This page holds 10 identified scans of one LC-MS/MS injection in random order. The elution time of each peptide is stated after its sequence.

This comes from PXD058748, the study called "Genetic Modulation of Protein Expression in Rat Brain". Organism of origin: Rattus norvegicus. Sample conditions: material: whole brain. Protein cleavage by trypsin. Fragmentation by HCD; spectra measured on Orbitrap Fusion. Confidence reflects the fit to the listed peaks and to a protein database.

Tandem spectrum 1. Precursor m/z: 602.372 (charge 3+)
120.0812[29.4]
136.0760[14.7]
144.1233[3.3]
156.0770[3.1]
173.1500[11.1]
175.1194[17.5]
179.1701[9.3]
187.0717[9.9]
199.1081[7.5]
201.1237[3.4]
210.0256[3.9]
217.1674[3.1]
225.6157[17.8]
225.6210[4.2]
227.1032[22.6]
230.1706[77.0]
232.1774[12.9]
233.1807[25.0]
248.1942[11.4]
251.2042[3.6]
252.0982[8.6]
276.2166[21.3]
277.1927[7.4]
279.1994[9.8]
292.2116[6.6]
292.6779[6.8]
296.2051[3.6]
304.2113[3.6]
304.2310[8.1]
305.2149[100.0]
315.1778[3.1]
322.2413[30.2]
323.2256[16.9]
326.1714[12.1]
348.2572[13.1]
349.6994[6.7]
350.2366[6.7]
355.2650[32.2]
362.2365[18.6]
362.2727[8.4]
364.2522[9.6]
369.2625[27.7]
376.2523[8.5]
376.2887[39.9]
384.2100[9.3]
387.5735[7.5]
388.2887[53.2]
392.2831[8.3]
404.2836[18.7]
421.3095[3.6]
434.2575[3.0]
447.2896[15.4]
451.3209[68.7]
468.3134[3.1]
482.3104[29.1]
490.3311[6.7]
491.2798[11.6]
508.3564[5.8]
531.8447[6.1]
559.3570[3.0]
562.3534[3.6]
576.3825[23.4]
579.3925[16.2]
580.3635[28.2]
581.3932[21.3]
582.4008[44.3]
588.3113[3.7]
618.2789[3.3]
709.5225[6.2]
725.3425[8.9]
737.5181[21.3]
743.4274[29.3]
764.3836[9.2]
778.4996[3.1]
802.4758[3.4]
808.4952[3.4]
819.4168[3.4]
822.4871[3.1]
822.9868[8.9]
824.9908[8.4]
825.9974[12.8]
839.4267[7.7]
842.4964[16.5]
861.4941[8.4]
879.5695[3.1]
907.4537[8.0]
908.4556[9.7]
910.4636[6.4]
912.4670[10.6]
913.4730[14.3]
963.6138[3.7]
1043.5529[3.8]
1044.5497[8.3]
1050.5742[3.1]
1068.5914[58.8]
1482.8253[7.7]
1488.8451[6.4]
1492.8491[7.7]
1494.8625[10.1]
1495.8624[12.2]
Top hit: [+304.2071]-K[+304.2071]PEVYEK[+304.2071]
Assignment confidence: 0.95
Peak annotations: Y immonium 136.0760; tag ion 305.2149; internal-PEV 326.1714; b1(2+) 369.2625; y1 451.3209; b3(2+) 482.3104; b4(2+) 531.8447; y2-H2O 562.3534; y2 580.3635; internal-PEVYE 618.2789; a1 709.5225; b1 737.5181; y3 743.4274; y4 842.4964; b3 963.6138; y6-H2O 1050.5742; y6 1068.5914
Retention time: 72.9 min

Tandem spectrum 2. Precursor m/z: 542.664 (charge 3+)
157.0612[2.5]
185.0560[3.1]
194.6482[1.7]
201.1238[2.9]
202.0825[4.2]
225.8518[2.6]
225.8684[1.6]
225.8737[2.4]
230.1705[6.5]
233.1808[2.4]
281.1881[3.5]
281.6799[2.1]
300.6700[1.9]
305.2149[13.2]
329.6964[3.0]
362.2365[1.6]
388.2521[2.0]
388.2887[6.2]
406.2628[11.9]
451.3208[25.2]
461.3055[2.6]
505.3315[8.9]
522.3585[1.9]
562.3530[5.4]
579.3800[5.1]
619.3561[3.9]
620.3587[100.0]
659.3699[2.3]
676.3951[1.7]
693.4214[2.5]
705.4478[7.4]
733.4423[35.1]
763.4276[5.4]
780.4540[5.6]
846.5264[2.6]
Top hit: [+304.2071]-TVDLISNQK[+304.2071]
Assignment confidence: 0.99
Peak annotations: internal-IS 201.1238; internal-SN 202.0825; y2-NH3(2+) 281.6799; tag ion 305.2149; b1 406.2628; y1 451.3208; b2 505.3315; y2-NH3 562.3530; y2 579.3800; b3 620.3587; y3-NH3 676.3951; y3 693.4214; a4 705.4478; b4 733.4423; y4-NH3 763.4276; y4 780.4540; b5 846.5264
Retention time: 94.7 min

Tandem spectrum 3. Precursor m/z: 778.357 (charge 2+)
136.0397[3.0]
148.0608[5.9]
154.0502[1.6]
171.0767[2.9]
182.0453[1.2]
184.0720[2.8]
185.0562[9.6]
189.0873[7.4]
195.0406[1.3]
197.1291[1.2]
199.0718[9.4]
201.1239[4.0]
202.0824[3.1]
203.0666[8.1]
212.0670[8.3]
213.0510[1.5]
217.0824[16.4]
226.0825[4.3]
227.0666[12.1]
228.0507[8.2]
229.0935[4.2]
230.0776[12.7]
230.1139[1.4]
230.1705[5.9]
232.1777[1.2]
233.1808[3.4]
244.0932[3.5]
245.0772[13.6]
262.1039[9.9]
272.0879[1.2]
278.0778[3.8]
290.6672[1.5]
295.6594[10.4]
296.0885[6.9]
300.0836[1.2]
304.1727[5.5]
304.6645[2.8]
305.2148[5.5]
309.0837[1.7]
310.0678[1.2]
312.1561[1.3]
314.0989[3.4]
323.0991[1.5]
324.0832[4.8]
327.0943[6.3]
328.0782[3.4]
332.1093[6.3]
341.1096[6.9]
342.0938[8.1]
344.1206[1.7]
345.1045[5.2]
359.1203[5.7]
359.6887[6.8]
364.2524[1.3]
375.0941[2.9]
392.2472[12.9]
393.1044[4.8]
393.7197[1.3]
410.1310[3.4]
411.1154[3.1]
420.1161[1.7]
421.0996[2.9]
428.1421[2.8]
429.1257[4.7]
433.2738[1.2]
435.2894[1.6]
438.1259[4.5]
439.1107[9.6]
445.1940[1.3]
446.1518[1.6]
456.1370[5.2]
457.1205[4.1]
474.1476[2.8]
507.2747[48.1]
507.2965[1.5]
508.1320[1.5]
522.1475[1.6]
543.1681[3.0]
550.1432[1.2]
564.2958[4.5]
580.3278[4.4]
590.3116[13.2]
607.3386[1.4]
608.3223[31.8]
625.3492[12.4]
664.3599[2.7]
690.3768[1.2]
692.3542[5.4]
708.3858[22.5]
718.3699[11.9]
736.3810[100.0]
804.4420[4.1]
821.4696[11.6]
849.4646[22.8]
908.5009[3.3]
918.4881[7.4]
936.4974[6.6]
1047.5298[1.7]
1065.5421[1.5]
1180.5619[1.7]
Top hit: [+304.2071]-SDTQLSEDNNE
Assignment confidence: 0.99
Peak annotations: y1 148.0608; internal-DT-CO 189.0873; internal-DT-H2O 199.0718; internal-LS 201.1239; internal-DN-CO 202.0824; internal-DT 217.0824; internal-NN 229.0935; internal-DN 230.0776; internal-TQ 230.1139; y2-H2O 244.0932; y2-NH3 245.0772; y2 262.1039; tag ion 305.2148; internal-SED-H2O 314.0989; internal-SED 332.1093; internal-DNN 344.1206; y3-NH3 359.1203; a1 364.2524; b1 392.2472; internal-LSED 445.1940; internal-SEDN 446.1518; y4-NH3 474.1476; b2 507.2747; a3 580.3278; b3-H2O 590.3116; b3 608.3223; a4 708.3858; b4-H2O 718.3699; b4 736.3810; a5 821.4696; b5 849.4646; a6 908.5009; b6-H2O 918.4881; b6 936.4974; b7-H2O 1047.5298; b7 1065.5421; b8 1180.5619
Retention time: 44.8 min

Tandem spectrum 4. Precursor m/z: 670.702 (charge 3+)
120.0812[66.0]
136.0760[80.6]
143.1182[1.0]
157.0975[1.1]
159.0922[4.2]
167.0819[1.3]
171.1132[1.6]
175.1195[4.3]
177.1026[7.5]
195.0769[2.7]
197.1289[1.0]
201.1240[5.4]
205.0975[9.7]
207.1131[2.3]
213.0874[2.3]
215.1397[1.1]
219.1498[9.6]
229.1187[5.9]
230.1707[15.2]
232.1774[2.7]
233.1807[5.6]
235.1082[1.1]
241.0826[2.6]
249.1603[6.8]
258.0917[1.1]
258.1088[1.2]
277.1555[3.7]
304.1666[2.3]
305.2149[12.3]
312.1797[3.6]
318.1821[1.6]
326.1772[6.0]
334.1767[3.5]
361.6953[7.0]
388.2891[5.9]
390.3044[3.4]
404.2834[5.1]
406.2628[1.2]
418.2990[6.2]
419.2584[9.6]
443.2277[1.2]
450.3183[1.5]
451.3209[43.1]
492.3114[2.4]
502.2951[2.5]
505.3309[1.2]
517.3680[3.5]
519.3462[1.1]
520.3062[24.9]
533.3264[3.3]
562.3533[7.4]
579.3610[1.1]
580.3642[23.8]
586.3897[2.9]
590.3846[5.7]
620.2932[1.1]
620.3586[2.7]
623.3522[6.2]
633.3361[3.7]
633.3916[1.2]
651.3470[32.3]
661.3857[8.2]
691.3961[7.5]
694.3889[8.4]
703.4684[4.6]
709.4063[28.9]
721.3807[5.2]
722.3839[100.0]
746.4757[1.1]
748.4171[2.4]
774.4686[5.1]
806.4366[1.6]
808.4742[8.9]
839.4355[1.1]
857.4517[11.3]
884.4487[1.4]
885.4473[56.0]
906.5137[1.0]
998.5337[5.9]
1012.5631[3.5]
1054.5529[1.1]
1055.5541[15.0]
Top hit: [+304.2071]-NTMAYIGFVEEK[+304.2071]
Assignment confidence: 0.99
Peak annotations: F immonium 120.0812; Y immonium 136.0760; internal-IG-CO 143.1182; internal-IG 171.1132; internal-GF-CO 177.1026; internal-VE-CO 201.1240; internal-GF 205.0975; internal-AY-CO 207.1131; internal-VE 229.1187; internal-AY 235.1082; internal-YI-CO 249.1603; internal-YI 277.1555; internal-GFV 304.1666; tag ion 305.2149; internal-IGF 318.1821; internal-YIG 334.1767; b1 419.2584; y1 451.3209; a2 492.3114; b2-H2O 502.2951; b2 520.3062; y2-H2O 562.3533; y2 580.3642; a3 623.3522; b3-H2O 633.3361; b3 651.3470; y3-H2O 691.3961; a4 694.3889; y3 709.4063; b4 722.3839; y4 808.4742; a5 857.4517; b5 885.4473; b6 998.5337; y6 1012.5631; b7 1055.5541
Retention time: 104.9 min

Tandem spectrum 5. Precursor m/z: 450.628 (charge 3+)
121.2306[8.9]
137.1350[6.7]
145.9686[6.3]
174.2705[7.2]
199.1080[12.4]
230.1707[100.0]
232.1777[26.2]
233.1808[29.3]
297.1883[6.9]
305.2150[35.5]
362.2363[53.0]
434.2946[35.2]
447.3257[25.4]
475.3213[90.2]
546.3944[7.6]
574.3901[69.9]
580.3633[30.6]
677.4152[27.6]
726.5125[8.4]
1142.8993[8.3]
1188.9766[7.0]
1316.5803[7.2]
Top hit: [+304.2071]-GIVVPEK[+304.2071]
Assignment confidence: 0.95
Peak annotations: tag ion 305.2150; b1 362.2363; y1-NH3 434.2946; a2 447.3257; b2 475.3213; a3 546.3944; b3 574.3901; y2 580.3633; y3 677.4152
Retention time: 94.3 min

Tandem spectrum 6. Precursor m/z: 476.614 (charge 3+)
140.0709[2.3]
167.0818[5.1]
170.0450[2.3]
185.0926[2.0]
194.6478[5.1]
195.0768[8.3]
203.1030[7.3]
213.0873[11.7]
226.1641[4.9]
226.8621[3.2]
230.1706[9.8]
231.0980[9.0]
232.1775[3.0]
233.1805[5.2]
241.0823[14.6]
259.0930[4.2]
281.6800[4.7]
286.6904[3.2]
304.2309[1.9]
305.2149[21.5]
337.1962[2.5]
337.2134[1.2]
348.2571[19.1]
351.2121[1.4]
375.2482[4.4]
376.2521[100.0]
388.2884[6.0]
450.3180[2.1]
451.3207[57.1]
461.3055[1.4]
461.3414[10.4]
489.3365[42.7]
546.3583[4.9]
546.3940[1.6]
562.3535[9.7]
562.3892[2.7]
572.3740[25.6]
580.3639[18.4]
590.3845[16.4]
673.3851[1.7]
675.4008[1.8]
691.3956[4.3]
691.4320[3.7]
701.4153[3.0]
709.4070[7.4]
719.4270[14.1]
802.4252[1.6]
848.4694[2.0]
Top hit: [+304.2071]-AITEEEK[+304.2071]
Assignment confidence: 0.98
Peak annotations: internal-TE-CO 203.1030; internal-TE-H2O 213.0873; y1(2+) 226.1641; internal-TE 231.0980; internal-EE-H2O 241.0823; internal-EE 259.0930; y2-H2O(2+) 281.6800; tag ion 305.2149; a1 348.2571; b1 376.2521; y1 451.3207; a2 461.3414; b2 489.3365; y2-H2O 562.3535; a3 562.3892; b3-H2O 572.3740; y2 580.3639; b3 590.3845; y3-H2O 691.3956; a4 691.4320; b4-H2O 701.4153; y3 709.4070; b4 719.4270; b5 848.4694
Retention time: 62.2 min

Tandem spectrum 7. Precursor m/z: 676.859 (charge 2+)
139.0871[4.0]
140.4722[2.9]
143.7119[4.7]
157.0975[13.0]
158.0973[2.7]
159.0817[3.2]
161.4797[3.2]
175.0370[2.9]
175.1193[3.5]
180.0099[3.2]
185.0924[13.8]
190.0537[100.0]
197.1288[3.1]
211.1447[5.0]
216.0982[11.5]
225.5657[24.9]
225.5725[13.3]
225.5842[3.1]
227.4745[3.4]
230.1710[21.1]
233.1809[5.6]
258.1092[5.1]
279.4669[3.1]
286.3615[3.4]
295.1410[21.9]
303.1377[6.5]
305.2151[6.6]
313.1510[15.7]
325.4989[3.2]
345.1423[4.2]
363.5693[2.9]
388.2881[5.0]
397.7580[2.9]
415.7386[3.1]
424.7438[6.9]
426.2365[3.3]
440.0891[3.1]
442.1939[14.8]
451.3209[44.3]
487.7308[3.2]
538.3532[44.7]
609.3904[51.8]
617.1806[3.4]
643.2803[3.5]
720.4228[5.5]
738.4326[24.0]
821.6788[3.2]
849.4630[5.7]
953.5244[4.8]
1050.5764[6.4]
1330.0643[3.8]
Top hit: [+42.0106]-M[+15.9949]LPSQEASK[+304.2071]
Assignment confidence: 0.99
Peak annotations: internal-PS-CO 157.0975; internal-PS 185.0924; b1 190.0537; internal-LP 211.1447; internal-SQ 216.0982; internal-QE 258.1092; internal-PSQ-H2O 295.1410; b2 303.1377; tag ion 305.2151; internal-PSQ 313.1510; internal-SQE 345.1423; y5-H2O(2+) 424.7438; internal-LPSQ 426.2365; internal-PSQE 442.1939; y1 451.3209; y2 538.3532; y3 609.3904; y4-H2O 720.4228; y4 738.4326; y5-NH3 849.4630; y6 953.5244; y7 1050.5764
Retention time: 69.4 min

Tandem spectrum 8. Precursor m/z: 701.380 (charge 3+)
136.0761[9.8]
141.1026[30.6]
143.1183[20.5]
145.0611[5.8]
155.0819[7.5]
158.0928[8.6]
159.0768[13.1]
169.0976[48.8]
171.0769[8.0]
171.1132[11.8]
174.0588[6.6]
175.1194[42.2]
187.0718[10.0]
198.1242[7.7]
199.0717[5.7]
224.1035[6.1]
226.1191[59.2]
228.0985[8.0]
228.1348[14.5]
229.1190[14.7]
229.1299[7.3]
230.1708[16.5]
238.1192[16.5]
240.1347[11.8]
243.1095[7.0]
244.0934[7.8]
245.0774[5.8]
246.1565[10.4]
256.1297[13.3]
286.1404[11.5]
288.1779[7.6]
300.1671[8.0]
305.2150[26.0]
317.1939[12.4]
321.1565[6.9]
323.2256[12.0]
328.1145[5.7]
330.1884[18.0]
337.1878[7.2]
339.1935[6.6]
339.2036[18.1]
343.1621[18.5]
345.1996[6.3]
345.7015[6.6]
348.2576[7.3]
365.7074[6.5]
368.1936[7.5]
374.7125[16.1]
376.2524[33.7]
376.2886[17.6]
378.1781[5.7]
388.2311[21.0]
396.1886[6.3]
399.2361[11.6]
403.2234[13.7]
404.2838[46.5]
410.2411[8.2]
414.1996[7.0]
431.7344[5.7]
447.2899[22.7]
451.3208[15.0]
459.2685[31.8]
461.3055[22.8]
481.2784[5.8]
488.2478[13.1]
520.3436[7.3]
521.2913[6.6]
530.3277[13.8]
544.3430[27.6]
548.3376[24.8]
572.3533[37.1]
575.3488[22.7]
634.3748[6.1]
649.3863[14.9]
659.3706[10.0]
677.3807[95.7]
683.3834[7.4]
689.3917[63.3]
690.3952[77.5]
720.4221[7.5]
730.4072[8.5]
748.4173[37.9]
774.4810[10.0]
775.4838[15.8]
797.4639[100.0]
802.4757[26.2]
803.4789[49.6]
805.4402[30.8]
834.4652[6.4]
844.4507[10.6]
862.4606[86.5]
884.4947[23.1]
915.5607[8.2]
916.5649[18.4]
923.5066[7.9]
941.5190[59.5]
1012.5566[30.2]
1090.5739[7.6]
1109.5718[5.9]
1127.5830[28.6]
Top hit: [+304.2071]-VGSEAGGLDAGSPQLAAAAR
Assignment confidence: 0.99
Peak annotations: internal-GL-CO 143.1183; internal-GS 145.0611; y1-NH3 158.0928; internal-DA-CO 159.0768; internal-GL 171.1132; y1 175.1194; internal-DA 187.0718; internal-PQ-CO 198.1242; internal-PQ 226.1191; internal-GGL 228.1348; internal-LD 229.1190; y2-NH3 229.1299; internal-DAG 244.0934; y2 246.1565; internal-GLD 286.1404; y3-NH3 300.1671; tag ion 305.2150; y3 317.1939; internal-PQL 339.2036; internal-GGLD 343.1621; a1 376.2886; y4 388.2311; y8(2+) 399.2361; b1 404.2838; internal-PQLA 410.2411; y5 459.2685; b2 461.3055; internal-PQLAA 481.2784; a3 520.3436; b3-H2O 530.3277; b3 548.3376; y6 572.3533; a4 649.3863; b4-H2O 659.3706; b4 677.3807; y7-NH3 683.3834; a5 720.4221; b5-H2O 730.4072; b5 748.4173; y8 797.4639; b6 805.4402; a7 834.4652; b7-H2O 844.4507; b7 862.4606; y9 884.4947; y10-H2O 923.5066; y10 941.5190; y11 1012.5566; b9 1090.5739; y12-H2O 1109.5718; y12 1127.5830
Retention time: 94.5 min

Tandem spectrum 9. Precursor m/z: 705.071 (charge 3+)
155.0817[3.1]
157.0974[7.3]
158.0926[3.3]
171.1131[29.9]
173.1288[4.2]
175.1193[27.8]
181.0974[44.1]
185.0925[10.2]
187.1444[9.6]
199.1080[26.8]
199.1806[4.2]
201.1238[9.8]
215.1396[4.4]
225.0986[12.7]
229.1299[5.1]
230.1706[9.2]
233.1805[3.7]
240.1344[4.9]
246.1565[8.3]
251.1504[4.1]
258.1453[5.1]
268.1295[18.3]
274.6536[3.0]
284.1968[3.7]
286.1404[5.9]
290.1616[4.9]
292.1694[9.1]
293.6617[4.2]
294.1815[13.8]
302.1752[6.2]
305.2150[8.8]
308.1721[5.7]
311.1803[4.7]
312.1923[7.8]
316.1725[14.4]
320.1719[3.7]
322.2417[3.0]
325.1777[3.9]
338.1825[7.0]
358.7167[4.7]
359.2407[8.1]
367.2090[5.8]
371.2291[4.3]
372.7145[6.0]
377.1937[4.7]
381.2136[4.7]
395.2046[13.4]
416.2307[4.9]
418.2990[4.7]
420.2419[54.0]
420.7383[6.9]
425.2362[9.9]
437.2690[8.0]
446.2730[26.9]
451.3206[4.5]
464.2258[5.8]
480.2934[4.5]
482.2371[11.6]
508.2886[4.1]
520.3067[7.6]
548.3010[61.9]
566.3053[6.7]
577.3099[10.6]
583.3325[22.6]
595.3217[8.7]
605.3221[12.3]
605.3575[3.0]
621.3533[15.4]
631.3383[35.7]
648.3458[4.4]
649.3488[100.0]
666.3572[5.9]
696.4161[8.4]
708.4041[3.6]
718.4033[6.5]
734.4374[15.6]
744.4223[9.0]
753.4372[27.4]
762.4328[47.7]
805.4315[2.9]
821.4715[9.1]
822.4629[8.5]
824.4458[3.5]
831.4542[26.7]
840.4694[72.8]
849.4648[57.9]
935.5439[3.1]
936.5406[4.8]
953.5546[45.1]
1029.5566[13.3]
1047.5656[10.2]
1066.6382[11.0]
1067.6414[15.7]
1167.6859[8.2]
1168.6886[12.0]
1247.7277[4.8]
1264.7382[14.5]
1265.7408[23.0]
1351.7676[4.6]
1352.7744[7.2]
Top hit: [+304.2071]-DQTLSPTIISGLHSIAR
Assignment confidence: 0.99
Peak annotations: internal-SP-CO 157.0974; y1-NH3 158.0926; internal-GL 171.1131; internal-LS-CO 173.1288; y1 175.1193; internal-PT-H2O 181.0974; internal-SP 185.0925; internal-TL-CO 187.1444; internal-PT 199.1080; internal-LS 201.1238; internal-TL 215.1396; internal-HS 225.0986; y2-NH3 229.1299; internal-ISG-H2O 240.1344; y2 246.1565; internal-LH 251.1504; internal-ISG 258.1453; internal-SPT-H2O 268.1295; internal-SPT 286.1404; y5(2+) 292.1694; internal-PTI-H2O 294.1815; tag ion 305.2150; internal-GLH 308.1721; internal-PTI 312.1923; internal-LHS-H2O 320.1719; internal-LHS 338.1825; y3 359.2407; internal-IISG 371.2291; internal-SGLH 395.2046; b1 420.2419; y8(2+) 420.7383; y4 446.2730; a2 520.3067; b2 548.3010; y5-NH3 566.3053; y5 583.3325; a3 621.3533; b3-H2O 631.3383; b3 649.3488; y6 696.4161; a4 734.4374; b4-H2O 744.4223; y7 753.4372; b4 762.4328; a5 821.4715; y8-H2O 822.4629; b5-H2O 831.4542; y8 840.4694; b5 849.4648; y9-H2O 935.5439; y9 953.5546; b7-H2O 1029.5566; b7 1047.5656; y10 1066.6382; y11 1167.6859; y12 1264.7382; y13 1351.7676; y13 isotope 1352.7744
Retention time: 102.5 min

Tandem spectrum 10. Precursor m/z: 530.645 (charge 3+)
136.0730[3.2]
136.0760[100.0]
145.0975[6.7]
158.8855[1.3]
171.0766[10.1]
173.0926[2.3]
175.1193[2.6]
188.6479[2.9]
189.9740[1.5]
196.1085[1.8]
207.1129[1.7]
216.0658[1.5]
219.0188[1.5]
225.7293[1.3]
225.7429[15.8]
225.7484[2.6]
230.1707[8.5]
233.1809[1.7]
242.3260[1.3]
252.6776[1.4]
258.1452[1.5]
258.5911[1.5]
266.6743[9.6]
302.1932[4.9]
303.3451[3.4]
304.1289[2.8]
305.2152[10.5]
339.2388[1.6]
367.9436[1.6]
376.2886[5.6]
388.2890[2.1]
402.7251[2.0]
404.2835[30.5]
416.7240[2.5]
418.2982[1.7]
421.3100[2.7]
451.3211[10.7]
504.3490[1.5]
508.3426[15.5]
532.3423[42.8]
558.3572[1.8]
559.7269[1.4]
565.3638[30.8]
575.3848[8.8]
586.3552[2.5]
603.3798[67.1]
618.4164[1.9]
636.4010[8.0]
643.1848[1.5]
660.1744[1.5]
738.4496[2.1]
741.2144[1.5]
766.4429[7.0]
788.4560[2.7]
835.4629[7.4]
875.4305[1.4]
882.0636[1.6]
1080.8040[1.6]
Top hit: [+304.2071]-VQAYSTAGGK[+304.2071]
Assignment confidence: 0.99
Peak annotations: Y immonium 136.0760; internal-TA-CO 145.0975; internal-TA 173.0926; tag ion 305.2152; a1 376.2886; b1 404.2835; y1 451.3211; a2 504.3490; y2 508.3426; b2 532.3423; y3 565.3638; a3 575.3848; b3-NH3 586.3552; b3 603.3798; y4 636.4010; a4 738.4496; b4 766.4429; b5-H2O 835.4629
Retention time: 66.4 min